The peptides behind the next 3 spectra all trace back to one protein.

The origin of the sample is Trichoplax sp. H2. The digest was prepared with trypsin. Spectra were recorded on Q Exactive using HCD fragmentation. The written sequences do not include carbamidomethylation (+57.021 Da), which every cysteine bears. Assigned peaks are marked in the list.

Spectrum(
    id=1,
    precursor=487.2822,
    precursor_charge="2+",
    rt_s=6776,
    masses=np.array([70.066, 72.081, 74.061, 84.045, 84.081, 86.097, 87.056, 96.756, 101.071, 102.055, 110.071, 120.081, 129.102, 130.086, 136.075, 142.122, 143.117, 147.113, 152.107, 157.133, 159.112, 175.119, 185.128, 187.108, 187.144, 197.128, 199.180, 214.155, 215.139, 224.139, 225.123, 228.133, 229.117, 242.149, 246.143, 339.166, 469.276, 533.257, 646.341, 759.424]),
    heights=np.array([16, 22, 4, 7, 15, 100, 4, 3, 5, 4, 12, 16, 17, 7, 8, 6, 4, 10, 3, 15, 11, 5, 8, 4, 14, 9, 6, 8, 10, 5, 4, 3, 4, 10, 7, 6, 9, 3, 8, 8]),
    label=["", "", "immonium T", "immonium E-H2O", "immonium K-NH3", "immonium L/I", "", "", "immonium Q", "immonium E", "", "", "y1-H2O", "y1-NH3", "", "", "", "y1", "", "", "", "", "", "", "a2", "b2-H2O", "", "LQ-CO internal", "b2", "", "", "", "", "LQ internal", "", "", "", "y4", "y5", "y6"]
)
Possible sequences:
1. LTLLQEEK, 99%

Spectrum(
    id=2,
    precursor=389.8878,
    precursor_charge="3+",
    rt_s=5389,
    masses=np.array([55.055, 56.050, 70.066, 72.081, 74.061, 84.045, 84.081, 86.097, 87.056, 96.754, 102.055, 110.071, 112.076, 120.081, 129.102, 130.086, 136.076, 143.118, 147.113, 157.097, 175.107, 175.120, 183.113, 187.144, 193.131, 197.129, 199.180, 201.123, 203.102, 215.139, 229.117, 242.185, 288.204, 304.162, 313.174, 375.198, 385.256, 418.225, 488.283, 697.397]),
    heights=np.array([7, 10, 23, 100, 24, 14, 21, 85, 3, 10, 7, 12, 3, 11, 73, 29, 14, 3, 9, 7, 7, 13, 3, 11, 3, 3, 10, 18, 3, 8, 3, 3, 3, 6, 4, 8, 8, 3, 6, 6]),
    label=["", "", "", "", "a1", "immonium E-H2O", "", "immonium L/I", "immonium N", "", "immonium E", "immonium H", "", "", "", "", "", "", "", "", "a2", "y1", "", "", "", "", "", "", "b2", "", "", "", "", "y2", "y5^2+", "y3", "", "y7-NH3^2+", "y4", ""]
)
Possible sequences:
1. TTLLNHIAER, 99%

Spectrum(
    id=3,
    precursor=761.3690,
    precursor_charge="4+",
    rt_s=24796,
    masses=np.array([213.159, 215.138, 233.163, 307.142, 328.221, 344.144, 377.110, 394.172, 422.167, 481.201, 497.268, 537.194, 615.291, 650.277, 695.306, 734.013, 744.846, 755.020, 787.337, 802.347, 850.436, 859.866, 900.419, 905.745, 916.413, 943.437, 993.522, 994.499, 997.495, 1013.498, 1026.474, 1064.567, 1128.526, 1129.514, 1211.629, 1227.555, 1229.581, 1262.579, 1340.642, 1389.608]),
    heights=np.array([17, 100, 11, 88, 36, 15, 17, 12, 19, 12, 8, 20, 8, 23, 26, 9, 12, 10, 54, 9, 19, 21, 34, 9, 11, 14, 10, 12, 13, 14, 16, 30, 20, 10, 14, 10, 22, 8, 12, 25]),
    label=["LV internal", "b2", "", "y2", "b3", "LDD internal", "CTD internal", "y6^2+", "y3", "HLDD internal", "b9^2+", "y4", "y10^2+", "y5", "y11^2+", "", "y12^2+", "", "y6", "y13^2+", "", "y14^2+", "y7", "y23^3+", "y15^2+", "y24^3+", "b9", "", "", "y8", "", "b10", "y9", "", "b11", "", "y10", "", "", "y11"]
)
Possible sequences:
1. TLLVVSHDQAFLDDVCTDIIHLDDCK, 99%

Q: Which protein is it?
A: ABC transporter domain-containing protein (TRIADDRAFT_20563, B3RNB5, Trichoplax adhaerens).

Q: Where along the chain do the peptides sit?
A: TTLLNHIAER (62-71), LTLLQEEK (106-113), TLLVVSHDQAFLDDVCTDIIHLDDCK (218-243).

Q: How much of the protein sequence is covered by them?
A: They account for 44 of the protein's 565 residues (8%).